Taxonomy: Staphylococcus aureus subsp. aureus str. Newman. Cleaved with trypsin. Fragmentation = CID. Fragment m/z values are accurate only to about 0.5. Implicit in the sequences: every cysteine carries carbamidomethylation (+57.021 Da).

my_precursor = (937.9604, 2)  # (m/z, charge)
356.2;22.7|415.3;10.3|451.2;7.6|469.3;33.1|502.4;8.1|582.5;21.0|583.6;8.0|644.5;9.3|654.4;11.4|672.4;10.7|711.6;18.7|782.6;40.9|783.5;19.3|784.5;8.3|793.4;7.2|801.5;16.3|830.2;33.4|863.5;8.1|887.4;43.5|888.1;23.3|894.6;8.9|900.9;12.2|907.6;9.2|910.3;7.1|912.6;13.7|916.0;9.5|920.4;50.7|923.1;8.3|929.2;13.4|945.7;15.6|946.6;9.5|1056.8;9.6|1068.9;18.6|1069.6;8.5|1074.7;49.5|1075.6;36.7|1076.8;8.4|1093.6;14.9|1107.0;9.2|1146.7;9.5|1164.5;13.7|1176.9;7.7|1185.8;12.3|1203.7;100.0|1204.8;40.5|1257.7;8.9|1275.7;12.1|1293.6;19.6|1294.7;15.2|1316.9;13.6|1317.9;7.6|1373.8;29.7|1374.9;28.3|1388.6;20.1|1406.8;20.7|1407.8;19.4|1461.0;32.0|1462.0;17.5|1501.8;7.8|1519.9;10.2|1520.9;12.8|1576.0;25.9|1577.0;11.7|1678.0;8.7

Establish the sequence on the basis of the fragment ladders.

The neutral mass calculated from the precursor m/z 937.9604 and charge 2+ is 1873.906 Da.

For the y series, read from the C-terminus and start from water plus a proton (19.018):
y ion 356.2: +337.2 = a gap of unknown composition
y ion 469.3: +113.1 = L/I
y ion 582.5: +113.2 = L/I
y ion 711.6: +129.1 = E
y ion 782.6: +71.0 = A
y ion 945.7: +163.1 = Y
y ion 1074.7: +129.0 = E
y ion 1203.7: +129.0 = E
y ion 1316.9: +113.2 = L/I
y ion 1373.8: +56.9 = G
y ion 1461.0: +87.2 = S
y ion 1576.0: +115.0 = D
Last y -> MH+ (whole peptide): 298.9 = a gap consistent with L/I + W

b ladder, read from the N-terminal end, beginning with a proton (1.007):
b ion 415.3: +414.3 = a gap of unknown composition
b ion 502.4: +87.1 = S
b ion 672.4: +170.0 = a gap consistent with A + V, or G + L/I
b ion 801.5: +129.1 = E
b ion 1093.6: +292.1 = a gap consistent with E + Y
b ion 1164.5: +70.9 = A
b ion 1293.6: +129.1 = E
b ion 1406.8: +113.2 = L/I
b ion 1519.9: +113.1 = L/I
MH+ less water exceeds the last b ion by 337.0, corresponding to a gap of unknown composition

Reading, N- to C-terminus: (298.9 Da)DSGLEEYAELL(337.2 Da) (unresolved stretches are given as masses). L = Leu or Ile.

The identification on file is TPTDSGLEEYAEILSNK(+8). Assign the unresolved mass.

TPT accounts for the 298.9 gap (calc. 299.148).
SNK(+8) accounts for the 337.2 gap (calc. 337.184).
Total: 1873.904 Da calculated, 1873.906 Da from the precursor.

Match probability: 99%
Fragment matches: 1203.7 = y10, 1074.7 = y9, 887.4 = y16^2, 782.6 = y7, 1204.8 = y10 isotope, 1075.6 = y9 isotope, 830.2 = y15-18^2, 469.3 = y4, 1461.0 = y13, 1373.8 = y12, 1374.9 = y12 isotope, 1576.0 = y14, 356.2 = y3, 582.5 = y5, 1406.8 = b13, 1293.6 = b12, 1407.8 = b13 isotope, 711.6 = y6, 1462.0 = y13 isotope, 801.5 = b8, 945.7 = y8, 1294.7 = b12 isotope, 1093.6 = b10, 1164.5 = b11, 912.6 = b9-18, 1316.9 = y11, 929.2 = p-18^2, 1275.7 = b12-18, 1577.0 = y14 isotope, 654.4 = b7-18, 672.4 = b7, 415.3 = b4, 1519.9 = b14, 1146.7 = b11-18, 946.6 = y8 isotope, 644.5 = a7, 502.4 = b5, 583.6 = y5 isotope, 1501.8 = b14-18, 1317.9 = y11 isotope